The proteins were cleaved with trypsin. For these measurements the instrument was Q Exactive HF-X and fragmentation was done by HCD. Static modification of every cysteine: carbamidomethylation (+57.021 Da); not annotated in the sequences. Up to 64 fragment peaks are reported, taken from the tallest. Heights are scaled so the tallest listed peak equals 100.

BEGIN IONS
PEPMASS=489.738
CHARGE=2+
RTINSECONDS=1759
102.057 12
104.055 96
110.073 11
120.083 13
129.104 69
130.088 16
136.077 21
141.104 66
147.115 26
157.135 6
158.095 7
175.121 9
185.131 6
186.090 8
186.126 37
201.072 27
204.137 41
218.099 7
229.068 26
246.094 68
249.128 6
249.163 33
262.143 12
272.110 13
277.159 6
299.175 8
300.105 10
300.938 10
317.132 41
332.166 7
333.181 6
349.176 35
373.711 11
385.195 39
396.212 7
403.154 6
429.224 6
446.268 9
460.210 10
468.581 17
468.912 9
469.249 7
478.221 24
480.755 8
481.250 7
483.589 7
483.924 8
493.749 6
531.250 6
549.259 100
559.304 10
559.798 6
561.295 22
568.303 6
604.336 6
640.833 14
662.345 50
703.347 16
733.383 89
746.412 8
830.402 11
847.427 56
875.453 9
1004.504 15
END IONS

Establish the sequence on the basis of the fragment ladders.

The 2+ precursor ion, m/z 489.738, has neutral mass 977.461 Da.

From the C-terminus, the y series, with water plus one proton (19.018) as its origin:
y1 147.115: +128.097 = K
y2 262.143: +115.028 = D
y3 349.176: +87.033 = S
y4 478.221: +129.045 = E
y5 549.259: +71.038 = A
y6 662.345: +113.086 = L/I
y7 733.383: +71.038 = A
y8 847.427: +114.044 = N
Beyond the last y ion, up to the whole peptide (MH+): 131.04 = M

Starting from a proton (1.007), the b series reads from the N-terminus:
b2 246.094: +245.087 = a gap that could be M + N
b3 317.132: +71.038 = A

The peptide MNALAESDK is the match, with a theoretical mass of 977.449 Da. The mass differences alone cannot distinguish L from I.

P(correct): 99%
Matched peaks:
- 102.057: imm E
- 104.055: imm M
- 129.104: y1-H2O
- 130.088: y1-NH3
- 147.115: y1
- 157.135: internal-AL-CO
- 158.095: internal-NA-CO
- 185.131: internal-AL
- 186.090: internal-NA
- 218.099: a2
- 229.068: b2-NH3
- 246.094: b2
- 262.143: y2
- 299.175: internal-NAL
- 300.105: b3-NH3
- 317.132: b3
- 349.176: y3
- 403.154: internal-AESD
- 460.210: y4-H2O
- 478.221: y4
- 531.250: y5-H2O
- 549.259: y5
- 662.345: y6
- 733.383: y7
- 830.402: y8-NH3
- 847.427: y8